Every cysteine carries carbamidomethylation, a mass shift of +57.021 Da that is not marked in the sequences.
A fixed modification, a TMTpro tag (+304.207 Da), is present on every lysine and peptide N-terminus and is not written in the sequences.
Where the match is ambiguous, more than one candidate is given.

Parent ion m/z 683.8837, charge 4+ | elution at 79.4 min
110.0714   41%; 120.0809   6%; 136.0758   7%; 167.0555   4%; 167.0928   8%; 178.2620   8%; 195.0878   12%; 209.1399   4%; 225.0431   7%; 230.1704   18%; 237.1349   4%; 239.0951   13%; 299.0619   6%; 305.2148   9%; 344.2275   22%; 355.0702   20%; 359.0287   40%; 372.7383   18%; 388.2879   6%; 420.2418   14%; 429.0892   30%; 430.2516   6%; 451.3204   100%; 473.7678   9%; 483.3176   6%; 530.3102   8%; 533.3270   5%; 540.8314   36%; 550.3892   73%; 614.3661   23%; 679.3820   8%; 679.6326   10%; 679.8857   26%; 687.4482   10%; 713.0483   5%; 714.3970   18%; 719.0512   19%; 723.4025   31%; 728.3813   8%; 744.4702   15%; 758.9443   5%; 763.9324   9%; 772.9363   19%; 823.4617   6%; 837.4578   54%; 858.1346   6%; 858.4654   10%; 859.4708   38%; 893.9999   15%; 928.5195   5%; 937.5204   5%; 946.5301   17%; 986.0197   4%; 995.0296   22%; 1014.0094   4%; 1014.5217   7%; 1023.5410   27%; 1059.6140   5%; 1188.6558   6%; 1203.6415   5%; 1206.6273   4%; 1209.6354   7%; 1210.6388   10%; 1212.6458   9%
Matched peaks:
mz,ion
110.0714,imm H
120.0809,imm F
167.0928,internal GH-CO
195.0878,internal GH
209.1399,internal HV-CO
237.1349,internal HV
305.2148,tag ion
344.2275,y3++
372.7383,y4++
420.2418,b1
430.2516,y5++
451.3204,y1
473.7678,y6++
483.3176,b3++
530.3102,y7++
533.3270,b2
540.8314,b4++
550.3892,y2
614.3661,b5++
679.3820,p-H2O++++
679.6326,p-NH3++++
679.8857,b6++
687.4482,y3
714.3970,b7-H2O++
723.4025,b7++
728.3813,b14+++
744.4702,y4
763.9324,b8-H2O++
772.9363,b8++
837.4578,b9++
893.9999,b10++
928.5195,y6-H2O
937.5204,b11++
946.5301,y6
986.0197,b12-H2O++
995.0296,b12++
1023.5410,b13++
1059.6140,y7
1188.6558,y8
Peptide matches:
1. DLKDFMSVELSDGHVK	99%
PTMs: only the fixed ones
Theoretical neutral mass: 2731.5036 Da
Backbone bonds with an ion: 15 of 15
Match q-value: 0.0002
Source protein: Laminin subunit alpha-2 (Lama2, Q60675)
Taxon: Mus musculus

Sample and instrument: Sample source (organism): Mus musculus. Digested with trypsin. How were the spectra acquired? On Orbitrap Fusion Lumos, using HCD.